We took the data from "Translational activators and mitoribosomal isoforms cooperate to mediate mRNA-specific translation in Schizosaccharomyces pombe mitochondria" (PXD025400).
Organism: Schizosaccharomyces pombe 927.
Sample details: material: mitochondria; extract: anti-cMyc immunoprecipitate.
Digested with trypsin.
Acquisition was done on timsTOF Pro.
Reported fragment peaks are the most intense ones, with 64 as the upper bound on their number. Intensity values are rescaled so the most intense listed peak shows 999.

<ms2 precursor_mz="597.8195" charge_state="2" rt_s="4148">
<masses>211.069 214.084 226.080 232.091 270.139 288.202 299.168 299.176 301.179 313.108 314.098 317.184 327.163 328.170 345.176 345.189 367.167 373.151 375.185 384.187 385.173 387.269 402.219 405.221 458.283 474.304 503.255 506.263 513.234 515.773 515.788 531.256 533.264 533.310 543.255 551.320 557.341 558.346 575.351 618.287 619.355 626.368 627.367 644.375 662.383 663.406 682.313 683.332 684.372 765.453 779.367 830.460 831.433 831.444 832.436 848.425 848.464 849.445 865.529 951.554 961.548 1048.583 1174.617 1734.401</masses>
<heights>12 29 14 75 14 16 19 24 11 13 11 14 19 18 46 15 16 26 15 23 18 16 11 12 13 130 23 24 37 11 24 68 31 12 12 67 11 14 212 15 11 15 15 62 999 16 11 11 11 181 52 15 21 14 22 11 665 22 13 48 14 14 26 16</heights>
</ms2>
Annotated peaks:
y5	551.320
y7 +TL	765.453
y9 +SV	951.554
b8	848.425
y10-NH3	1048.583
b2-H2O	226.080
b3-NH3	314.098
b5-H2O	513.234
Top hit: ENSVTLFGSIK [probable, 90%]
Chemical formula: C53H87N13O18
Calculated monoisotopic mass: 1193.6292 Da
Explained intensity: 11%
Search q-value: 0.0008
Species: Schizosaccharomyces pombe
Precursor neutral mass: 1193.624 Da
Likely also present: SGSLWSTSVLR, charge 2, m/z 596.82; its peaks: y2 288.202, b4 345.176, y4 474.304, b5 531.256, y5 575.351, b6 618.287, y6 662.383, y7 848.464, y8 961.548